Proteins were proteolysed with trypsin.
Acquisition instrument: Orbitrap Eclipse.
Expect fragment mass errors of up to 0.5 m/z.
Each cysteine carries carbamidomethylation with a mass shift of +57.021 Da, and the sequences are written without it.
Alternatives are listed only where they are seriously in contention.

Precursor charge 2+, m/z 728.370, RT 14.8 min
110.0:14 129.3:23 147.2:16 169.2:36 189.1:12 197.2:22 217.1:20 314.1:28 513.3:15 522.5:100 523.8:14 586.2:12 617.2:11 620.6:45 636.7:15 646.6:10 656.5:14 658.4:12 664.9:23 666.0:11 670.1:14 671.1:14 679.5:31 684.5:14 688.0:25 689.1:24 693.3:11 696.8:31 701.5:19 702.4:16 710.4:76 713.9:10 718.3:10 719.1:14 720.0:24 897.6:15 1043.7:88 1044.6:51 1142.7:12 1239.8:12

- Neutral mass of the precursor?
  1454.725 Da; that is (m/z − 1.00728) times 2.

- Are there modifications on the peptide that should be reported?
  None to report.

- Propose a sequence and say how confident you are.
  SEPVPEKQDEAVK (secure, 99%)

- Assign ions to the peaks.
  {"y9++": 522.5, "y9": 1043.7, "y9 iso1": 1044.6, "y11++": 620.6, "b3": 314.1, "b2": 217.1, "y1": 147.2, "y9-H2O++": 513.3, "y11": 1239.8, "y10": 1142.7, "a2": 189.1}

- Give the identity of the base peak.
  m/z 522.5 is due to y9++, that is, the last 9 residues (PEKQDEAVK), charge 2+.

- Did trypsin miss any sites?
  Missed sites: 1, after K7.